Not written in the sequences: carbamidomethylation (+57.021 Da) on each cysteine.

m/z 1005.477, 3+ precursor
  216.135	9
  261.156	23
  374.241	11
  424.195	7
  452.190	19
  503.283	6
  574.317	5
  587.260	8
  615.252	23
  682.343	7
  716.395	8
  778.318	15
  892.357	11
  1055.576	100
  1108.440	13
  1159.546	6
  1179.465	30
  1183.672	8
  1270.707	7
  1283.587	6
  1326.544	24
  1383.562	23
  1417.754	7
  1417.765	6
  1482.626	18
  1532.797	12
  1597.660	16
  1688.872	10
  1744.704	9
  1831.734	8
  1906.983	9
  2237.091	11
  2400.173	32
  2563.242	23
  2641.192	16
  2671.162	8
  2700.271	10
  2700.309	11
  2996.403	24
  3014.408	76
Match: DAQHYYNSEAFGVDFSKPEIAAAEINK
Probability: 0.99
Theoretical neutral mass: 3013.4094 Da; Matched intensity: 87%
Marked peaks: 216.135 [internal SK], 261.156 [y2], 374.241 [y3], 424.195 [a4], 452.190 [b4], 503.283 [y4], 574.317 [y5], 587.260 [a5], 615.252 [b5], 716.395 [y7], 778.318 [b6], 892.357 [b7], 1055.576 [y10], 1108.440 [b9], 1179.465 [b10], 1183.672 [y11], 1270.707 [y12], 1326.544 [b11], 1383.562 [b12], 1417.765 [y13], 1482.626 [b13], 1532.797 [y14], 1597.660 [b14], 1688.872 [y16], 1906.983 [y18], 2237.091 [y21], 2400.173 [y22], 2563.242 [y23], 2641.192 [b24], 2700.309 [y24], 3014.408 [parent]

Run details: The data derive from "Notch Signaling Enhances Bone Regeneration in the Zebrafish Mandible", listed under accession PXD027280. Sample from Danio rerio. Experimental condition: material: regenerating mandible tissue. The digesting enzyme was trypsin. Instrument of acquisition: Q Exactive HF. Note that fragments of known charge are reported as if singly charged.